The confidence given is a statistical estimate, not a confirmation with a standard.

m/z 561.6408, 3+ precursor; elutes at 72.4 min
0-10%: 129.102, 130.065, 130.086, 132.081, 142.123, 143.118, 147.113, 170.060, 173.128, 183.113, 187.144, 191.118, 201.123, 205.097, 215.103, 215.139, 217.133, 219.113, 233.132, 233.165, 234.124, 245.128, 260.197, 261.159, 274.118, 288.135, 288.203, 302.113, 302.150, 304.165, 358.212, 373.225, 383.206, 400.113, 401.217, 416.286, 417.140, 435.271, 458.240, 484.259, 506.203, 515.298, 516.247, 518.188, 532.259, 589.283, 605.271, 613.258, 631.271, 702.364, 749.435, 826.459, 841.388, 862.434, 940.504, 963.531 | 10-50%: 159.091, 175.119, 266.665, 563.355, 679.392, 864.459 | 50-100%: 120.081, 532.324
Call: FATVMGLVDWFGVLK
Confidence: probable
PTMs: none
Explained intensity: 54%
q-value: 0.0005
From protein: Exported protein (VSAL_I0883, B6EHY9)
Protein's organism: Aliivibrio salmonicida
Measured neutral mass: 1681.901 Da
Annotation: y1 at 147.113, y2 at 260.197, y4 at 416.286, y5 at 563.355, y6 at 749.435, y7 at 864.459, y8 at 963.531, b2 at 219.113, y1-H2O at 129.102, y1-NH3 at 130.086, b3-H2O at 302.150, b4-H2O at 401.217, b5-H2O at 532.259, b6-H2O at 589.283, b7-H2O at 702.364, a2 at 191.118, internal-TV-CO at 173.128, internal-TV-H2O at 183.113, internal-TV at 201.123, internal-FG at 205.097, internal-VD at 215.103, internal-DW-CO at 274.118, internal-VMG at 288.135, internal-DW at 302.113, internal-FGV at 304.165, internal-DWFG at 506.203, immonium F at 120.081, immonium W at 159.091
Probably mixed in: ITWDDINFFPFLR (3+), giving y1 at 175.119, b2 at 215.139, y2 at 288.203, y3 at 435.271, b4 at 516.247, y4 at 532.324, b5 at 631.271, y5 at 679.392, y6 at 826.459, y7 at 940.504

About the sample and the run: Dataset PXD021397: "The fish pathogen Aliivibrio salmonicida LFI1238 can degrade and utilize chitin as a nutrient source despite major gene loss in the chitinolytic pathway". The biological material was derived from Aliivibrio salmonicida LFI1238. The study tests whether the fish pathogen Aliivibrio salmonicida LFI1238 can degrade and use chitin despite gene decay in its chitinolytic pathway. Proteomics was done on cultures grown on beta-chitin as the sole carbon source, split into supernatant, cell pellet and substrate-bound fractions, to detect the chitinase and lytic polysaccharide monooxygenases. Enzymatic digestion was performed using trypsin. Spectra from Q Exactive, fragmentation method HCD.